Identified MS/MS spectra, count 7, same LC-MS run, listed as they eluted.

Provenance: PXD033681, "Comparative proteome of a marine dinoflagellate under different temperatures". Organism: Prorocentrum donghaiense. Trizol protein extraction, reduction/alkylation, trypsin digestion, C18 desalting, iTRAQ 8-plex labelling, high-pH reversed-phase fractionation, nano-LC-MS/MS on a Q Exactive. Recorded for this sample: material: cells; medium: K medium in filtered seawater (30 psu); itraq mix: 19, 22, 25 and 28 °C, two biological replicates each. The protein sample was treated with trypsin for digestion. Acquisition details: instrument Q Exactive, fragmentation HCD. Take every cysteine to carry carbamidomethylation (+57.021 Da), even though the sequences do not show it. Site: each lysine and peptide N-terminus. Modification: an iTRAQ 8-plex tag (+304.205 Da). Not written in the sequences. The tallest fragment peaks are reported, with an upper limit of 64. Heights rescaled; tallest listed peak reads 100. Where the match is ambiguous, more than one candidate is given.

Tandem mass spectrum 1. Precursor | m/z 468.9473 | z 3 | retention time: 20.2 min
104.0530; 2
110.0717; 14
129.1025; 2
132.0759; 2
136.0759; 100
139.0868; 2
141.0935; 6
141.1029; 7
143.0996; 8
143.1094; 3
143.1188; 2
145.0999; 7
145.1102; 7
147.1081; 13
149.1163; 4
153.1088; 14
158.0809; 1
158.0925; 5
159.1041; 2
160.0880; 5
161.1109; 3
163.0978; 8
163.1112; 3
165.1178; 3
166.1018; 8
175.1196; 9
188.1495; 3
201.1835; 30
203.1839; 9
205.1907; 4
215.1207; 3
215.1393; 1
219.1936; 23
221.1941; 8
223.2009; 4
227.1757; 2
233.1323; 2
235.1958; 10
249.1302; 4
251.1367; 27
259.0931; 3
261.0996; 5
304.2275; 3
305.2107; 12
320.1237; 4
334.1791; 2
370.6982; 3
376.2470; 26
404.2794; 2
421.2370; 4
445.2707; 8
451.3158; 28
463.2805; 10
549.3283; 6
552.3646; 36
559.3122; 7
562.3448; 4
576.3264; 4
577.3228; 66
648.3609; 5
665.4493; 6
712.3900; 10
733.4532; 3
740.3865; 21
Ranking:
  ASNYLTK - 99%
Mods: only the fixed ones; Explained intensity: 52%; Bond coverage: 6 of 6
Marked peaks: 136.0759: Y immonium, 215.1393: internal LT, 305.2107: whole tag, 376.2470: b1, 445.2707: b2-H2O, 451.3158: y1, 463.2805: b2, 549.3283: a3, 552.3646: y2, 559.3122: b3-H2O, 577.3228: b3, 665.4493: y3, 712.3900: a4, 740.3865: b4

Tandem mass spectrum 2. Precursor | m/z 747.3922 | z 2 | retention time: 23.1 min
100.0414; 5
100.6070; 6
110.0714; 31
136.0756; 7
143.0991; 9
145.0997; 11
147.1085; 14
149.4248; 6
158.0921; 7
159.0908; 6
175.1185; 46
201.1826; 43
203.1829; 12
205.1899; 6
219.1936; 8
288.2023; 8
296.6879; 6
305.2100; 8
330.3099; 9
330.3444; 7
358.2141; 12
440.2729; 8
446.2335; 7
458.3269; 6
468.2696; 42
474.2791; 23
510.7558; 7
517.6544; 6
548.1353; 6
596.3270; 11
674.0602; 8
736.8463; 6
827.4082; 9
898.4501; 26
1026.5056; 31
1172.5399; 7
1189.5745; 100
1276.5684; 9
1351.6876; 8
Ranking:
  YQASHEWLR - 99%
Mods: only the fixed ones; Explained intensity: 47%; Bond coverage: 7 of 8
Marked peaks: 110.0714: H immonium, 136.0756: Y immonium, 158.0921: y1-NH3, 159.0908: W immonium, 175.1185: y1, 288.2023: y2, 305.2100: whole tag, 440.2729: a1, 446.2335: b5^2, 468.2696: b1, 474.2791: y3, 510.7558: b6^2, 596.3270: b2, 827.4082: y6, 898.4501: y7, 1026.5056: y8

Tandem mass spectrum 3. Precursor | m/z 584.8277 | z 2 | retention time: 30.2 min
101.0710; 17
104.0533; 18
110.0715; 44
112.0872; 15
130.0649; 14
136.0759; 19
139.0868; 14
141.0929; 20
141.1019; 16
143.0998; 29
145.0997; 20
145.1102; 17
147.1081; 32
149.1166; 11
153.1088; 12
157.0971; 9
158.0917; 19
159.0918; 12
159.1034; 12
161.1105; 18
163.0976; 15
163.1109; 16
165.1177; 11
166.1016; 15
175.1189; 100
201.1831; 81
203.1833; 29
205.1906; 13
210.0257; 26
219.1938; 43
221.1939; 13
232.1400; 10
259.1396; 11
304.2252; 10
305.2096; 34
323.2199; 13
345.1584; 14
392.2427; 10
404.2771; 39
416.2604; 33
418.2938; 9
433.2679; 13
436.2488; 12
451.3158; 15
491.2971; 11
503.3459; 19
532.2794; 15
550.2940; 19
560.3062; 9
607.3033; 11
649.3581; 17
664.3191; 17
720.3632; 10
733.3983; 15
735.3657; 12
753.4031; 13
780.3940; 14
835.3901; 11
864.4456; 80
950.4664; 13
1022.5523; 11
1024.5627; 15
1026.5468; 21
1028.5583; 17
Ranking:
  MNVMLTR - 98%
Mods: only the fixed ones; Explained intensity: 22%; Bond coverage: 5 of 6
Marked peaks: 104.0533: M immonium, 112.0872: R-NH3 immonium, 158.0917: y1-NH3, 175.1189: y1, 259.1396: y2-NH3, 305.2096: whole tag, 436.2488: b1, 532.2794: b2-H2O, 550.2940: b2, 649.3581: b3, 733.3983: y6, 780.3940: b4

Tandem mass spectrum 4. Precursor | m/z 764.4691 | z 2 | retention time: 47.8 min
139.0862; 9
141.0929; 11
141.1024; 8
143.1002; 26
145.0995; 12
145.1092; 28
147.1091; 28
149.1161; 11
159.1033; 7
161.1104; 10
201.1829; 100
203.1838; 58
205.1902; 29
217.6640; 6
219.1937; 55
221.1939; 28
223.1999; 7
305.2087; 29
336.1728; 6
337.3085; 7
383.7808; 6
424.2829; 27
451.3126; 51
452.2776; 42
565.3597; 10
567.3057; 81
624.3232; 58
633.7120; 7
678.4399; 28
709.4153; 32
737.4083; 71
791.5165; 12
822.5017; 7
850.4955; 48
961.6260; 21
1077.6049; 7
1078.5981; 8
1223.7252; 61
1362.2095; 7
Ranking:
  FDGIILNK - 99%
Mods: only the fixed ones; Explained intensity: 49%; Bond coverage: 7 of 7
Marked peaks: 305.2087: whole tag, 424.2829: a1, 451.3126: y1, 452.2776: b1, 565.3597: y2, 567.3057: b2, 624.3232: b3, 678.4399: y3, 709.4153: a4, 737.4083: b4, 791.5165: y4, 822.5017: a5, 850.4955: b5, 961.6260: y6, 1077.6049: b7

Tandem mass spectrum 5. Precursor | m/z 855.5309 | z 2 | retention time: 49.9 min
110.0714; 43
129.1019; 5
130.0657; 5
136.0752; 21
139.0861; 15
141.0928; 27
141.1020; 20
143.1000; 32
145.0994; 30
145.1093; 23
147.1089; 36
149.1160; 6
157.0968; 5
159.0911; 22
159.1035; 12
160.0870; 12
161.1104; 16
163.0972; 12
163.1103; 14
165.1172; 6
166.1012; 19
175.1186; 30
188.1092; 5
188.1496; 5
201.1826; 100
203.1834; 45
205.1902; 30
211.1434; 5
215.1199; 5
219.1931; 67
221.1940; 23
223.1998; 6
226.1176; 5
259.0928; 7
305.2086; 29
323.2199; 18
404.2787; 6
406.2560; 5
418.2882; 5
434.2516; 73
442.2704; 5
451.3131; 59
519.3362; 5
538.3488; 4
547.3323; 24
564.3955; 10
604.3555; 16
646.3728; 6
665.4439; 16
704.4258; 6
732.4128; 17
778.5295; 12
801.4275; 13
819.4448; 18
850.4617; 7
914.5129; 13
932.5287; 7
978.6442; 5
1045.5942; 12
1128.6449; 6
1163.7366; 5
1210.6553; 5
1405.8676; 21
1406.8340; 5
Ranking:
  ELGQSILTLK - 99%
Mods: only the fixed ones; Explained intensity: 29%; Bond coverage: 9 of 9
Marked peaks: 305.2086: whole tag, 406.2560: a1, 434.2516: b1, 451.3131: y1, 519.3362: a2, 547.3323: b2, 564.3955: y2, 604.3555: b3, 665.4439: y3, 732.4128: b4, 778.5295: y4, 801.4275: b5-H2O, 819.4448: b5, 914.5129: b6-H2O, 932.5287: b6, 978.6442: y6, 1128.6449: b8-H2O

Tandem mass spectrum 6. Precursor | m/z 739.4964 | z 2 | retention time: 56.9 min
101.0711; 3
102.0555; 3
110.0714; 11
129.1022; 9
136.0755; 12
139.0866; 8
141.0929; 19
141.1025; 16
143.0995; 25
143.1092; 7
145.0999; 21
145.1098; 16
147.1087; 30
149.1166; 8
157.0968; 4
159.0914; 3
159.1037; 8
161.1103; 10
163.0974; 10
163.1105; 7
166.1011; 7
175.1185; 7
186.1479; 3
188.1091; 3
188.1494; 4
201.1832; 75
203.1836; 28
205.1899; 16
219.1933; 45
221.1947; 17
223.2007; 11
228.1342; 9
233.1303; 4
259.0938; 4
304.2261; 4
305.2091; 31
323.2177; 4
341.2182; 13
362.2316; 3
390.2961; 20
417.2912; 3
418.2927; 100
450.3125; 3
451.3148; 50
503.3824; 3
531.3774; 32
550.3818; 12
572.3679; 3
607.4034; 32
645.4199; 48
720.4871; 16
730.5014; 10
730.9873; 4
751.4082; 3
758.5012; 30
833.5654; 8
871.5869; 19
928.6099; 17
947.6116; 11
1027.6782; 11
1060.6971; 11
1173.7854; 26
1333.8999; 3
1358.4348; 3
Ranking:
  LINLLGVK - 99%
Mods: only the fixed ones; Explained intensity: 50%; Bond coverage: 7 of 7
Marked peaks: 129.1022: internal GV-CO, 157.0968: internal GV, 228.1342: internal IN, 305.2091: whole tag, 341.2182: internal INL, 390.2961: a1, 417.2912: y5^2, 418.2927: b1, 451.3148: y1, 503.3824: a2, 531.3774: b2, 550.3818: y2, 607.4034: y3, 645.4199: b3, 720.4871: y4, 730.9873: precursor-NH3^2, 758.5012: b4, 833.5654: y5, 871.5869: b5, 928.6099: b6, 947.6116: y6, 1027.6782: b7, 1060.6971: y7

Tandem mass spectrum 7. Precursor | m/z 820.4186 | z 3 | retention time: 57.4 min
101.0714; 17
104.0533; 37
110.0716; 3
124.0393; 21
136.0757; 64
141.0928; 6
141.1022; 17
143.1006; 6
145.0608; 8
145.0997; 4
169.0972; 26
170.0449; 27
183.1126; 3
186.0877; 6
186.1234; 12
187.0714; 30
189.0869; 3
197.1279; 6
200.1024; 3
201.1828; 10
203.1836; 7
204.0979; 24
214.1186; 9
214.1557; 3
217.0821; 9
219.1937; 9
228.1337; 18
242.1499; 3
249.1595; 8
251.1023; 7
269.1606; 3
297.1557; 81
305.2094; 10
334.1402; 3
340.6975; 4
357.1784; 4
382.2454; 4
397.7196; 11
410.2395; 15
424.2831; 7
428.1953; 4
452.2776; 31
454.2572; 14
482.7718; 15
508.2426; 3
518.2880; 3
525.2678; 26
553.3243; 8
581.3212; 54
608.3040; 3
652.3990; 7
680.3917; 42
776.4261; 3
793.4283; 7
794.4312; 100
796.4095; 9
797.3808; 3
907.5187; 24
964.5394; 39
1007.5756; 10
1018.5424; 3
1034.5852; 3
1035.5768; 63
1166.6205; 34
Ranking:
  FEVNIGAMPAQIDTTSYLNA - 90%
Mods: only the fixed ones; Explained intensity: 80%; Bond coverage: 9 of 19
Marked peaks: 101.0714: Q immonium, 104.0533: M immonium, 136.0757: Y immonium, 141.1022: internal PA-CO, 169.0972: internal PA, 186.0877: y2-H2O, 186.1234: internal VN-CO, 187.0714: y2-NH3, 189.0869: internal TS, 200.1024: internal AQ, 204.0979: y2, 214.1186: internal VN, 214.1557: internal QI-CO, 217.0821: internal DT, 228.1337: internal NI, 242.1499: internal QI, 251.1023: internal SY, 297.1557: internal PAQ, 357.1784: internal QID, 410.2395: internal PAQI, 424.2831: a1, 428.1953: internal MPAQ, 452.2776: b1, 525.2678: internal PAQID, 553.3243: a2, 581.3212: b2, 652.3990: a3, 680.3917: b3, 776.4261: b4-H2O, 794.4312: b4, 907.5187: b5, 964.5394: b6, 1007.5756: a7, 1018.5424: b7-NH3, 1035.5768: b7, 1166.6205: b8